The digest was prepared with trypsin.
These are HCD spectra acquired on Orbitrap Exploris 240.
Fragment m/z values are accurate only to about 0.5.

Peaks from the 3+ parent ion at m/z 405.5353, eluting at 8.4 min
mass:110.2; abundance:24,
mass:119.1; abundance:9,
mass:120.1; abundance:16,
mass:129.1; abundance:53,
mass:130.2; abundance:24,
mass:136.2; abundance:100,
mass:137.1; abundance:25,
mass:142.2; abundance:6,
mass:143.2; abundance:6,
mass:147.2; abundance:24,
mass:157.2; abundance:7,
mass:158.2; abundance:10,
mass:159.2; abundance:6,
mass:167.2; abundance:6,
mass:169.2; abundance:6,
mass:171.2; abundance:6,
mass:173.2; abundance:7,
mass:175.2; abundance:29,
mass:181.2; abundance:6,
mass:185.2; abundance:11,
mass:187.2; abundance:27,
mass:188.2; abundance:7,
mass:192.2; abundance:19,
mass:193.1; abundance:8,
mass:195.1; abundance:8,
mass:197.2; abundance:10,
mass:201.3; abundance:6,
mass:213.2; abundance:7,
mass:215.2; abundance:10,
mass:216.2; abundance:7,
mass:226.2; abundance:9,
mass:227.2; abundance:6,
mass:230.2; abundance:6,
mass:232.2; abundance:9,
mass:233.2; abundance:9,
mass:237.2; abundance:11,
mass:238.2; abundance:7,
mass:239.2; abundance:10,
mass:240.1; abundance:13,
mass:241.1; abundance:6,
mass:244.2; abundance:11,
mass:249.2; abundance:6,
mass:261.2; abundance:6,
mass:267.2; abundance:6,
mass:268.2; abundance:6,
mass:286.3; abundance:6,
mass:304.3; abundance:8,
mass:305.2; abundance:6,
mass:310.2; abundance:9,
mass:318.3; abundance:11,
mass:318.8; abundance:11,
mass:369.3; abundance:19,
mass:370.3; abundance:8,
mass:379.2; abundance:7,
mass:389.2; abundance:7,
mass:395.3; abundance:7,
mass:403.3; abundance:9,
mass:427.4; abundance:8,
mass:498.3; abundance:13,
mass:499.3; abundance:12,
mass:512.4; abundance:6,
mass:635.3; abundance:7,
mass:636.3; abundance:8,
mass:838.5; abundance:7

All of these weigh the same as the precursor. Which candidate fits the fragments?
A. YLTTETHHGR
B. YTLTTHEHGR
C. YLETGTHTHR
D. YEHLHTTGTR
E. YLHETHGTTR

The answer is YTLTTHEHGR, option B. Tally of matched b and y ions: 5 for A, 8 for B, 1 for C, 4 for D and 3 for E.

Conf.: 95%
Ions assigned:
110.2,immonium H
136.2,immonium Y
157.2,y1-H2O
158.2,y1-NH3
175.2,y1
185.2,y3^2
215.2,y2-NH3
232.2,y2
237.2,a2
318.3,y5^2
369.3,y3
498.3,y4
635.3,y5